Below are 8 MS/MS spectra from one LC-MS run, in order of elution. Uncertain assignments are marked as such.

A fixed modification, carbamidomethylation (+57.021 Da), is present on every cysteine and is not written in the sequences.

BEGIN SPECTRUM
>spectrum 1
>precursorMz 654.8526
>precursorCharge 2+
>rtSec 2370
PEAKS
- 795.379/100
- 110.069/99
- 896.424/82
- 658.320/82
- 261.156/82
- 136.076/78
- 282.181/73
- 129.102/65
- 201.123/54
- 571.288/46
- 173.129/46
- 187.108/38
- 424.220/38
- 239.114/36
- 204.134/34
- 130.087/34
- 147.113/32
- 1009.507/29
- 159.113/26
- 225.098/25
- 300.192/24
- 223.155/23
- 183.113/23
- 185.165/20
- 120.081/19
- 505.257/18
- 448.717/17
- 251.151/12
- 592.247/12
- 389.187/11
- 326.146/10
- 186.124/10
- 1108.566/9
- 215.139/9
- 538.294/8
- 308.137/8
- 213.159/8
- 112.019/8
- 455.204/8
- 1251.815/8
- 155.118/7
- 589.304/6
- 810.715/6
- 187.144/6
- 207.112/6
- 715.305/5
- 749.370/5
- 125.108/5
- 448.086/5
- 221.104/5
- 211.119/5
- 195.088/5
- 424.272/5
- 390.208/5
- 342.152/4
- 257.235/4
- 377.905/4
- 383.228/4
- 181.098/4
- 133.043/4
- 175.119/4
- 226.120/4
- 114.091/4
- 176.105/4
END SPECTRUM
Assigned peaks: 147.113 = y1 | 204.134 = y2 | 261.156 = y3 | 424.220 = y4 | 571.288 = y5 | 658.320 = y6 | 795.379 = y7 | 896.424 = y8 | 448.717 = y8++ | 1009.507 = y9 | 505.257 = y9++ | 201.123 = b2 | 300.192 = b3 | 129.102 = y1-H2O | 130.087 = y1-NH3 | 186.124 = y2-H2O | 187.108 = y2-NH3 | 389.187 = y7-H2O++ | 589.304 = y11-H2O++ | 183.113 = b2-H2O | 282.181 = b3-H2O | 173.129 = a2 | 185.165 = VL-CO internal | 187.144 = LT-CO internal | 211.119 = TH-CO internal | 213.159 = VL internal | 215.139 = LT internal | 221.104 = TH-H2O internal | 225.098 = HS internal | 239.114 = TH internal | 308.137 = THS-H2O internal | 326.146 = THS internal | 120.081 = F immonium | 136.076 = Y immonium
Peptide matches:
  LSVLTHSFYGGK	secure
Mods: none | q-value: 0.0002

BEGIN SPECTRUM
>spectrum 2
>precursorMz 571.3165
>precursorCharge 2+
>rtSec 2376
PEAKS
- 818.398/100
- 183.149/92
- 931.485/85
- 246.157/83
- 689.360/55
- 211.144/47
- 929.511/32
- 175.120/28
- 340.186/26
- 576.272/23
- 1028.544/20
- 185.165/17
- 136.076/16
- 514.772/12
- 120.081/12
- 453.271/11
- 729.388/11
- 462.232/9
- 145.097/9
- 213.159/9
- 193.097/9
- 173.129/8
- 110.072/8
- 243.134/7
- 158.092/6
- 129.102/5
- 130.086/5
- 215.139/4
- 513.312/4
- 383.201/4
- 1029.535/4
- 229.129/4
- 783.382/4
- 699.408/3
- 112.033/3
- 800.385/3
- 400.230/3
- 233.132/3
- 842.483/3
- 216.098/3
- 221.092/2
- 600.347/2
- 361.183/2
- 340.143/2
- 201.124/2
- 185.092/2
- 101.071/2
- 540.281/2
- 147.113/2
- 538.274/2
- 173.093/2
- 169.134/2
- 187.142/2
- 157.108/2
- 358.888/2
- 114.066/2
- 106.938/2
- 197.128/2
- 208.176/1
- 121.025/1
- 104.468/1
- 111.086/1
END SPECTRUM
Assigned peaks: 175.120 = y1 | 246.157 = y2 | 361.183 = y3 | 462.232 = y4 | 576.272 = y5 | 689.360 = y6 | 818.398 = y7 | 931.485 = y8 | 1028.544 = y9 | 514.772 = y9++ | 211.144 = b2 | 453.271 = b4 | 157.108 = y1-H2O | 158.092 = y1-NH3 | 229.129 = y2-NH3 | 800.385 = y7-H2O | 183.149 = a2 | 215.139 = LE-CO internal | 216.098 = NT internal | 243.134 = LE internal | 340.186 = PLE internal
Peptide matches:
  IPLELNTDAR	secure
Mods: none | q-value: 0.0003
Further peaks fit a co-eluting peptide: VISISEIPQR [z=2] - 213.159 = b2 | 400.230 = y3 | 513.312 = y4 | 729.388 = y6 | 929.511 = y8

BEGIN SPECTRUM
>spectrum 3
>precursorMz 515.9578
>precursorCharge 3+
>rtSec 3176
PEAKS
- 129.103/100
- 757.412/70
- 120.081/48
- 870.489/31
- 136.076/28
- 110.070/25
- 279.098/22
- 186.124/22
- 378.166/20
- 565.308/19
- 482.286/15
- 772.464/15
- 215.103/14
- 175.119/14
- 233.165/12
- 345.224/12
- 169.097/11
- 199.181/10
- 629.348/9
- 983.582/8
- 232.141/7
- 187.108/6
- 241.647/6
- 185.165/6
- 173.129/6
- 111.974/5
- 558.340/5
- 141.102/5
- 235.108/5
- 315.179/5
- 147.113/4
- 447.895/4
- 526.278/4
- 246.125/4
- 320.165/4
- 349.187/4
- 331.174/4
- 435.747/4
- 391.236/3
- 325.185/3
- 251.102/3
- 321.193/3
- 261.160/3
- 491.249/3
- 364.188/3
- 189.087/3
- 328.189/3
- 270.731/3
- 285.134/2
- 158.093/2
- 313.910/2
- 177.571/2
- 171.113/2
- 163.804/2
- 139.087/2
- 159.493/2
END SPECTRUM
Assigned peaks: 175.119 = y1 | 232.141 = y2 | 345.224 = y3 | 482.286 = y4 | 241.647 = y4++ | 629.348 = y5 | 315.179 = y5++ | 757.412 = y7 | 870.489 = y8 | 435.747 = y8++ | 983.582 = y9 | 186.124 = b2 | 349.187 = b3 | 158.093 = y1-NH3 | 169.097 = b2-NH3 | 331.174 = b3-H2O | 321.193 = a3 | 171.113 = IG internal | 187.108 = DV-CO internal | 215.103 = DV internal | 251.102 = YD-CO internal | 279.098 = YD internal | 285.134 = FH internal | 328.189 = DVL internal | 378.166 = YDV internal | 491.249 = YDVL internal | 110.070 = H immonium | 120.081 = F immonium | 136.076 = Y immonium
Peptide matches:
  GKYDVLIGAFHLGR	secure
Mods: none | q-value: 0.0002

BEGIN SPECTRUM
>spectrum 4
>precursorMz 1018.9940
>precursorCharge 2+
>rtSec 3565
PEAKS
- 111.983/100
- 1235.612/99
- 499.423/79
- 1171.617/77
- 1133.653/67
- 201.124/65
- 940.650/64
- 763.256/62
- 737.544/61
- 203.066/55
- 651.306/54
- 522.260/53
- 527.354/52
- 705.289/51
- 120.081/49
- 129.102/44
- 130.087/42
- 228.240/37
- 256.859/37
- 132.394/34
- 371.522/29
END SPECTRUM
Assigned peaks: 522.260 = y4 | 651.306 = y5 | 1235.612 = y10 | 203.066 = b2 | 129.102 = y1-H2O | 130.087 = y1-NH3 | 1171.617 = y10-CH4SO
Peptide matches:
  DSVTGNDLTIEQIEEM[Oxidation]VK	uncertain

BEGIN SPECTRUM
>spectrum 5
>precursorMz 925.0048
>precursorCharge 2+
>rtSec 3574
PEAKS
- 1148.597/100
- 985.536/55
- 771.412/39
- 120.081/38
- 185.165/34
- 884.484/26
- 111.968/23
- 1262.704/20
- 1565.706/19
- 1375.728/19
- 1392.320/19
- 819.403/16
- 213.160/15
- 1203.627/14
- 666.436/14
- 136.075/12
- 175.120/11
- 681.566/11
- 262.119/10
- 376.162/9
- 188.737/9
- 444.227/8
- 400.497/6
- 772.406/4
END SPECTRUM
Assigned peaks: 175.120 = y1 | 771.412 = y7 | 884.484 = y8 | 985.536 = y9 | 1148.597 = y10 | 1375.728 = y12 | 213.160 = b2 | 185.165 = a2 | 262.119 = FN internal | 376.162 = FNN internal | 120.081 = F immonium | 136.075 = Y immonium
Peptide matches:
  IVFNNLYTITNNPIGR	probable
Mods: none | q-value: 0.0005

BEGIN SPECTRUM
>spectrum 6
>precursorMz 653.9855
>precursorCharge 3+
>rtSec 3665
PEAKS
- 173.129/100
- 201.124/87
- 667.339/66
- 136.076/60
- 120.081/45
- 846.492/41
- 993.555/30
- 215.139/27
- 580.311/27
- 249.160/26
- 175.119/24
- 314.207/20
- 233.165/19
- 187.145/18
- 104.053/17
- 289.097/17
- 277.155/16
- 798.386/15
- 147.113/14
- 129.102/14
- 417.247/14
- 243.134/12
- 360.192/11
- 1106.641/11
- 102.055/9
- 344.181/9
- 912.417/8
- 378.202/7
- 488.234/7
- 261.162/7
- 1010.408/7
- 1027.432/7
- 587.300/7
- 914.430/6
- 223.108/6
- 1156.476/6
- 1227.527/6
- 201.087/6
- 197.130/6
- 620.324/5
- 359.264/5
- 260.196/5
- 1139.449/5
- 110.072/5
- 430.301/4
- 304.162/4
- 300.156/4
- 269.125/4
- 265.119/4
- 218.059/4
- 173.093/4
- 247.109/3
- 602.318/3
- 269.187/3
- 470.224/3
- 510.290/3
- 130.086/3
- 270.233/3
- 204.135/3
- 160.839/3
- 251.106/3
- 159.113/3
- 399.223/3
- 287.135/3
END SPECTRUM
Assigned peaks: 175.119 = y1 | 304.162 = y2 | 417.247 = y3 | 580.311 = y4 | 667.339 = y5 | 798.386 = y6 | 912.417 = y7 | 1027.432 = y8 | 1156.476 = y9 | 1227.527 = y10 | 277.155 = b2 | 378.202 = b3 | 620.324 = b5 | 287.135 = y2-NH3 | 1010.408 = y8-NH3 | 1139.449 = y9-NH3 | 360.192 = b3-H2O | 602.318 = b5-H2O | 249.160 = a2 | 344.181 = TIE internal | 102.055 = E immonium | 104.053 = M immonium | 136.076 = Y immonium
Peptide matches:
  IYTIEIAEDNMSYLER	secure
Mods: none | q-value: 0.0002
Further peaks fit a co-eluting peptide: SLLFSTDIAVIK [z=2] - 147.113 = y1 | 201.124 = b2 | 260.196 = y2 | 314.207 = b3 | 359.264 = y3 | 430.301 = y4 | 846.492 = y8 | 993.555 = y9 | 1106.641 = y10

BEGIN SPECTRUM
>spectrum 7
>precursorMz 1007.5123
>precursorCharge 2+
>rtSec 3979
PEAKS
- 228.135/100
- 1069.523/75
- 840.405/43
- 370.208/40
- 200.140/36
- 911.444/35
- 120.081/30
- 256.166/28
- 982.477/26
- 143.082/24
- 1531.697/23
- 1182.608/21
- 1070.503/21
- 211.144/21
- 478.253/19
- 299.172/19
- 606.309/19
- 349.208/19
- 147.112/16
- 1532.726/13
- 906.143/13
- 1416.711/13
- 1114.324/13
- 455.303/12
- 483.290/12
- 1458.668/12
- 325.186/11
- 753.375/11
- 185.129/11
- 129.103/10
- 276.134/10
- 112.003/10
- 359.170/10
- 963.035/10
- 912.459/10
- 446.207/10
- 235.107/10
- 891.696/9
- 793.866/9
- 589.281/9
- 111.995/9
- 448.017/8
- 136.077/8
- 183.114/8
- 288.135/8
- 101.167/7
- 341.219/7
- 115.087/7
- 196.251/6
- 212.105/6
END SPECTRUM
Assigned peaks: 147.112 = y1 | 349.208 = y3 | 478.253 = y4 | 606.309 = y5 | 753.375 = y6 | 840.405 = y7 | 911.444 = y8 | 982.477 = y9 | 1069.523 = y10 | 1182.608 = y11 | 1416.711 = y13 | 1531.697 = y14 | 143.082 = b2 | 256.166 = b3 | 370.208 = b4 | 483.290 = b5 | 129.103 = y1-H2O | 589.281 = y5-NH3 | 115.087 = a2 | 185.129 = AL internal | 200.140 = LN-CO internal | 228.135 = LN internal | 235.107 = SF internal | 276.134 = FQ internal | 299.172 = ALN internal | 341.219 = LNI internal | 120.081 = F immonium
Peptide matches:
  AALNIDSFISAASFQETTK	secure
Mods: none | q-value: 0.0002

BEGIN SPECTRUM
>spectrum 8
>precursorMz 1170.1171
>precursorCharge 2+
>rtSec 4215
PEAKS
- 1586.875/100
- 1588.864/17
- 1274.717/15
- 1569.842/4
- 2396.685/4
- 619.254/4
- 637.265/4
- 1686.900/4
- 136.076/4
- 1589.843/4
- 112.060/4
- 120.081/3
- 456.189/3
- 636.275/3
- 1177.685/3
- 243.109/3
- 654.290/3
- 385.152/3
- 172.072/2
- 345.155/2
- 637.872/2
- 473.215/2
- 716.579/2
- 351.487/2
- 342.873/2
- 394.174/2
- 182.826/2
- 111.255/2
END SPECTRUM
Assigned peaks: 1177.685 = y10 | 1274.717 = y11 | 637.872 = y11++ | 1586.875 = y14 | 243.109 = b3 | 654.290 = b6 | 1569.842 = y14-NH3 | 473.215 = b5-H2O | 636.275 = b6-H2O | 637.265 = b6-NH3 | 172.072 = GN internal | 120.081 = F immonium | 136.076 = Y immonium
Peptide matches:
  AGNFTYVPNTPPFVLGVYNLR	probable
Mods: none | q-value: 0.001

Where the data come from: The peptides result from digestion with trypsin. Instrument | Q Exactive.